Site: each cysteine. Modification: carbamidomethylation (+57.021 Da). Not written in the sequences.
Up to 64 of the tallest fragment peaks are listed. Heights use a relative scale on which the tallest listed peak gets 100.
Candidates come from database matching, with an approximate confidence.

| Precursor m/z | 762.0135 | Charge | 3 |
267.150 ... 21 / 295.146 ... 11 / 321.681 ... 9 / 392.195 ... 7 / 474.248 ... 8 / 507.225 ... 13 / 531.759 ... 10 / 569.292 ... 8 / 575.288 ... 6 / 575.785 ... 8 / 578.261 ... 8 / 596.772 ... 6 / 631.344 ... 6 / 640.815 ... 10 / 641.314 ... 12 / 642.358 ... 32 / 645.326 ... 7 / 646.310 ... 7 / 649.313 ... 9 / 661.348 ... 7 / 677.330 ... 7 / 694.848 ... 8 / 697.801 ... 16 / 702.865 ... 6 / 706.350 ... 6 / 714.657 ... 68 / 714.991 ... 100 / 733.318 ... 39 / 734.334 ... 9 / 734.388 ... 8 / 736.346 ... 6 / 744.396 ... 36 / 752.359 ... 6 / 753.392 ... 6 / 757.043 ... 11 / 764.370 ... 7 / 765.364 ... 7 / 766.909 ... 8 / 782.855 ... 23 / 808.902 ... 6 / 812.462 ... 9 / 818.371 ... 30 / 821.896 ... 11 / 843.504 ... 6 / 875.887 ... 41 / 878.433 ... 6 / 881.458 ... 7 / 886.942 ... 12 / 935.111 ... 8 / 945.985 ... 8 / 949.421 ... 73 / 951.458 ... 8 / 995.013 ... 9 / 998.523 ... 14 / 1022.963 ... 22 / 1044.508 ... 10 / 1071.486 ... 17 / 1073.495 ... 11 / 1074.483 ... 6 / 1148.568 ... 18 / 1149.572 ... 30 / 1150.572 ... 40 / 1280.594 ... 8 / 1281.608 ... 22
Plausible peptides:
#1 AAPFFDAVACGDDESARELSR - very strong
Mods: only the fixed ones | Chemical formula: C96H146N28O35S | Intensity explained: 48% | Backbone bonds with an ion: 10 of 20 | Precursor neutral mass: 2283.019 Da
Labelled peaks:
ion	m/z
y19³⁺ isotope	714.991
y17²⁺	949.421
y19³⁺	714.657
y16²⁺	875.887
y13²⁺	733.318
y15²⁺	818.371
y14²⁺	782.855
y18²⁺	1022.963
y19²⁺	1071.486
y12²⁺	697.801
int PFFD	507.225
y9²⁺	531.759
y9-H2O	1044.508
int PFFDA	578.261
y8²⁺	474.248
int PFF	392.195
int PFFDAV	677.330

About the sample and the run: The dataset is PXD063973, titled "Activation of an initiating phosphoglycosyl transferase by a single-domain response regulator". Organism of origin: Myxococcus xanthus DK 1622. Experimental condition: strain: DK1622 background; material: cells. The digesting enzyme was trypsin. Instrument and fragmentation method: Orbitrap Exploris 480, HCD.